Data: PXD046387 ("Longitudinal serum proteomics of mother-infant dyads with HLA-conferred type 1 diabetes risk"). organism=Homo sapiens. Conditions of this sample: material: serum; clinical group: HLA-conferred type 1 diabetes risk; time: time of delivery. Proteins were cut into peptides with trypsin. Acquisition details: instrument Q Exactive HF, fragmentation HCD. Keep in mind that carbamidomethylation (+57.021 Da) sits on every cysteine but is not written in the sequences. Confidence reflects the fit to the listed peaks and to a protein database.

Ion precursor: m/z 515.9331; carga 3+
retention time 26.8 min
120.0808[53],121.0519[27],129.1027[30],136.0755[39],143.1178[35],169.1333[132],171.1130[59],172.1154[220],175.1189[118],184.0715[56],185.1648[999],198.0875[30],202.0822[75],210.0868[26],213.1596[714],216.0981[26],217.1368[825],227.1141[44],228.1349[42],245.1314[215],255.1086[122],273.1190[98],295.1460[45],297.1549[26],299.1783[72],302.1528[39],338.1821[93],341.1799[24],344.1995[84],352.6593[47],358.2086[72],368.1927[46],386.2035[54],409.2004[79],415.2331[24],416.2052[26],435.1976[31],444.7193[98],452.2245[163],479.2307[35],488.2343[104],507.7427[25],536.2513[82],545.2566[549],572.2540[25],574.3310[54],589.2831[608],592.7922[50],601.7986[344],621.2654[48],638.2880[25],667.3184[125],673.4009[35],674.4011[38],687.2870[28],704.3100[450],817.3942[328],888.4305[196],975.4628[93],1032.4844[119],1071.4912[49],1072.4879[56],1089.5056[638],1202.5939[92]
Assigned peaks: y1 +R at 175.1189, y2 +Y at 338.1821, y3 +N at 452.2245, y4 +H at 589.2831, y4 2+ at 295.1460, y5 +N[Deamidated] at 704.3100, y5 2+ at 352.6593, y6 +L at 817.3942, y6 2+ at 409.2004, y7 +A at 888.4305, y7 2+ at 444.7193, y8 +S at 975.4628, y8 2+ at 488.2343, y9 +G at 1032.4844, y10 +G at 1089.5056, y10 2+ at 545.2566, y11 +L at 1202.5939, y11 2+ at 601.7986, y12 2+ +M at 667.3184, b2 +VL at 213.1596, b3 +M at 344.1995, y3-NH3 at 435.1976, y4-NH3 at 572.2540, y5-NH3 at 687.2870, y8-H2O 2+ at 479.2307, y9-H2O 2+ at 507.7427, y10-H2O at 1071.4912, y10-NH3 at 1072.4879, y10-H2O 2+ at 536.2513, y11-H2O 2+ at 592.7922, a2 at 185.1648, int. LG-CO at 143.1178, int. LG at 171.1130, int. GGS-H2O at 184.0715, int. GSA-H2O at 198.0875, int. GGS at 202.0822, int. GSA at 216.0981, int. LM-CO at 217.1368, int. LGG at 228.1349, int. LM at 245.1314, int. GGSA at 273.1190, int. MLG at 302.1528, imm(Y) at 136.0755
Peptide: VLMLGGSALN[Deamidated]HNYR (99%)
Formula: C67H108N20O20S
Precursor mass error: +0.3 ppm
Bond coverage: 12 of 13
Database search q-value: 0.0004
Protein match: Pappalysin-1 (PAPPA, Q13219)
Residues: 237-250
Species: Homo sapiens